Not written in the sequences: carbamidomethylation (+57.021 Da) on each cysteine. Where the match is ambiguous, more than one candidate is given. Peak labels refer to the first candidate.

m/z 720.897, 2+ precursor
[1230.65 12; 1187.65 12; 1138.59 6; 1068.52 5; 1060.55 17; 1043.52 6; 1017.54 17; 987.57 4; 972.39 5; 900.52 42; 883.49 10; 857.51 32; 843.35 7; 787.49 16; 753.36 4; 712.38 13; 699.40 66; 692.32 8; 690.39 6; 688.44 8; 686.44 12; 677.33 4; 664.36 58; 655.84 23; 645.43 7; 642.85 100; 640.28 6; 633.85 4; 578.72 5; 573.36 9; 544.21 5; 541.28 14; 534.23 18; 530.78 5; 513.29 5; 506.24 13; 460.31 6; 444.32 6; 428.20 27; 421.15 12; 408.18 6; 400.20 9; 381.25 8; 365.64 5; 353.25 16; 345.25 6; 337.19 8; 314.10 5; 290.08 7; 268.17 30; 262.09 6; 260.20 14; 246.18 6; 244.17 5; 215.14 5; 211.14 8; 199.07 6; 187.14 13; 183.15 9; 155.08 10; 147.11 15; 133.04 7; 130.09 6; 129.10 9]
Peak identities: 129.10 = y1-H2O, 130.09 = y1-NH3, 133.04 = imm C(cam), 147.11 = y1, 183.15 = a2, 211.14 = b2, 260.20 = y2, 268.17 = b3, 353.25 = a4, 381.25 = b4, 428.20 = int(PGLC), 460.31 = y4, 513.29 = a5, 530.78 = y9^2, 541.28 = b5, 640.28 = int(PGLCPD), 655.84 = y12-NH3^2, 664.36 = y12^2, 688.44 = y6, 712.38 = prec-NH3^2, 753.36 = b7, 883.49 = y8-NH3, 900.52 = y8, 1043.52 = y9-NH3, 1060.55 = y9, 1068.52 = b10, 1230.65 = y11
Proposed sequence: IPGLCPDGK(carb)SILK [probable, 85%]
PTMs: carbamylation on K9; Monoisotopic mass: 1439.7806 Da; Share of listed intensity explained: 45%; Cleavages seen: 10 of 12; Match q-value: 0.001; Protein's organism: Homo sapiens

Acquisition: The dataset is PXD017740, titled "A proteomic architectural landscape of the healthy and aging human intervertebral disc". Sample from Homo sapiens. Experimental condition: material: intervertebral disc; extract: 4M guanidine hydrochloride extract, tryptic peptides; fraction: high pH reversed-phase fraction 2. Peptides were generated by digestion with trypsin. Which instrument and fragmentation? Orbitrap Fusion Lumos and HCD.